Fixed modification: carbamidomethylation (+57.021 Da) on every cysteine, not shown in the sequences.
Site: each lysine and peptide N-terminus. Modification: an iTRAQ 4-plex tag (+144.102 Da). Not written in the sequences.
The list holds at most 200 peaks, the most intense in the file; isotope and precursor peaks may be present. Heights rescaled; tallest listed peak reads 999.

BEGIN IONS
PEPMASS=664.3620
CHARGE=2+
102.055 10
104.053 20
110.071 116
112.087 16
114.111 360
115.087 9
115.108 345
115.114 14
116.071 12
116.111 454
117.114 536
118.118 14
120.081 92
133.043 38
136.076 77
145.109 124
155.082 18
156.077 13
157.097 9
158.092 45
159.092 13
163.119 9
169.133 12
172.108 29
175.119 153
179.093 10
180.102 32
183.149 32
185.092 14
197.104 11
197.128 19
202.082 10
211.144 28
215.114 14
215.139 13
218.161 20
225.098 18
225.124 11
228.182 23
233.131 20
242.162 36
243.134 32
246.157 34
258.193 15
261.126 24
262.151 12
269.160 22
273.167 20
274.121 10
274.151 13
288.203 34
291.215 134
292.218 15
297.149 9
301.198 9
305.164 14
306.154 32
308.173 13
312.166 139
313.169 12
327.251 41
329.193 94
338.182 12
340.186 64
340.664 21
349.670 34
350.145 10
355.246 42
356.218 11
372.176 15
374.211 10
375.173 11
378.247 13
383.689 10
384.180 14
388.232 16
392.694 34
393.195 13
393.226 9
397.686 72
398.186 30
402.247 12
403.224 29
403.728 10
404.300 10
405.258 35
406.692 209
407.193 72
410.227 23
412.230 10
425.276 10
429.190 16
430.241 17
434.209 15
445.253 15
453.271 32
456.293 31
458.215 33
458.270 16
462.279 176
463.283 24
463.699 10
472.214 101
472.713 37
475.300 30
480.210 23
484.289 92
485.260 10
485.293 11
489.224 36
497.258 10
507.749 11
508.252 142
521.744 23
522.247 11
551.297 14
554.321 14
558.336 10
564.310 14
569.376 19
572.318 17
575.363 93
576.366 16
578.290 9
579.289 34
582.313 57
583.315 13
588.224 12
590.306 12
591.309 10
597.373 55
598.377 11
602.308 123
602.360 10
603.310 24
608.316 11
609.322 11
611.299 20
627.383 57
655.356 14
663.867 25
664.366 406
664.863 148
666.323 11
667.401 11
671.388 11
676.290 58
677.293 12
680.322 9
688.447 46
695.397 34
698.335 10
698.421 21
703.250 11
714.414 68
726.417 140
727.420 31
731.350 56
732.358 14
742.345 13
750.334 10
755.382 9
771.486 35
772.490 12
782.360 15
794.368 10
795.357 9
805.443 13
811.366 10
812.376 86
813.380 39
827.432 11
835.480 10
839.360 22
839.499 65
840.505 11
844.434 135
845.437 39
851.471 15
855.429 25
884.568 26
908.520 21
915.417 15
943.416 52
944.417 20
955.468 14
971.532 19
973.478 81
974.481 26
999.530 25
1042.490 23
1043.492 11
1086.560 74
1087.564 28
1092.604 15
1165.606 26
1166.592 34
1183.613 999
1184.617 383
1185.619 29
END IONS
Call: PLELELCPGR - 99%
Mods: only the fixed ones; Elemental formula: C55[13C]3H98N15[15N]O17S; Matched intensity: 44%; Bond coverage: 8 of 9; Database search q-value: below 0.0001; Species: Mus musculus; Neutral mass: 1326.709 Da
Labelled peaks: 175.119 -> y1 +R, 329.193 -> y3 +PG, 489.224 -> y4 +C, 602.308 -> y5 +L, 731.350 -> y6 +E, 844.434 -> y7 +L, 973.478 -> y8 +E, 1086.560 -> y9 +L, 242.162 -> b1 +P, 355.246 -> b2 +L, 484.289 -> b3 +E, 597.373 -> b4 +L, 726.417 -> b5 +E, 839.499 -> b6 +L, 999.530 -> b7 +C, 158.092 -> y1-NH3, 215.114 -> y2-NH3, 312.166 -> y3-NH3, 955.468 -> y8-H2O, 327.251 -> a2, 456.293 -> a3, 569.376 -> a4, 698.421 -> a5, 971.532 -> a7, 655.356 -> p-H2O++, 664.366 -> p++, 356.218 -> internal LEL, 372.176 -> internal ELE, 485.260 -> internal LELE, 102.055 -> E immonium, 112.087 -> R-NH3 immonium, 133.043 -> C(cam) immonium, 145.109 -> whole tag, 114.111 -> reporter ion, 115.108 -> reporter ion, 115.114 -> reporter ion, 116.111 -> reporter ion, 117.114 -> reporter ion, 118.118 -> reporter ion isotope, 313.169 -> y3-NH3 isotope, 485.293 -> b3 isotope, 598.377 -> b4 isotope, 603.310 -> y5 isotope, 664.863 -> p++ isotope, 727.420 -> b5 isotope, 732.358 -> y6 isotope, 840.505 -> b6 isotope, 845.437 -> y7 isotope, 974.481 -> y8 isotope, 1087.564 -> y9 isotope

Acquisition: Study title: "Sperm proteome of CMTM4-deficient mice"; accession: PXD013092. Species sampled: Mus musculus. Digestion enzyme: trypsin. These spectra were measured on Q Exactive.